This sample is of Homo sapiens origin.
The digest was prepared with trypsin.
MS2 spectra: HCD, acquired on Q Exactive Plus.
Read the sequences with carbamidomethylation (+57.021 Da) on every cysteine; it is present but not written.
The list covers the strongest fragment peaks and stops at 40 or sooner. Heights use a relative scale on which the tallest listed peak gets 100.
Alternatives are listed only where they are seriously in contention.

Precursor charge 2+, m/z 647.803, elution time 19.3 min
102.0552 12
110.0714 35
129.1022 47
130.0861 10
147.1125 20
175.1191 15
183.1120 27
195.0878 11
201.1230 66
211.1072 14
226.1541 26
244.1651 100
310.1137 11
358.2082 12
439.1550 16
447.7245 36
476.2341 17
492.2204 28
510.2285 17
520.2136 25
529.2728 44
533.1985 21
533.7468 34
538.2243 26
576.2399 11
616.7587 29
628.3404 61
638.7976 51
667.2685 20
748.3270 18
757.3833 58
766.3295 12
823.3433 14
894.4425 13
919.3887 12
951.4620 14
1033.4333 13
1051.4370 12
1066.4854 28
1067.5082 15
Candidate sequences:
- EVN[+0.9840]GHEVGNNPK, 99%
Modifications: deamidation on N3
Matched intensity: 85%
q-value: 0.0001
Protein: Protein PALS2 (PALS2, Q9NZW5)
Taxon: Homo sapiens
Neutral mass: 1293.591 Da
Stretches of unproven order: E1-V2, G8-N9
Fragment annotation: a(1) 102.0552; imm H 110.0714; y(1)-18 129.1022; y(1)-17 130.0861; y(1) 147.1125; internal-GH 195.0878; a(2) 201.1230; b(2)-18 211.1072; y(2)-18 226.1541; y(2) 244.1651; internal-N[+0.9840]GH 310.1137; y(3) 358.2082; internal-N[+0.9840]GHE 439.1550; y(8)(2+) 447.7245; y(9)(2+) 476.2341; a(5) 510.2285; b(5)-18 520.2136; y(5) 529.2728; y(10)(2+) 533.7468; b(5) 538.2243; y(6) 628.3404; prec-18(2+) 638.7976; b(6) 667.2685; b(7)-18 748.3270; y(7) 757.3833; b(7) 766.3295; y(8) 894.4425; b(9)-18 919.3887; y(9) 951.4620; b(10)-18 1033.4333; b(10) 1051.4370; y(10) 1066.4854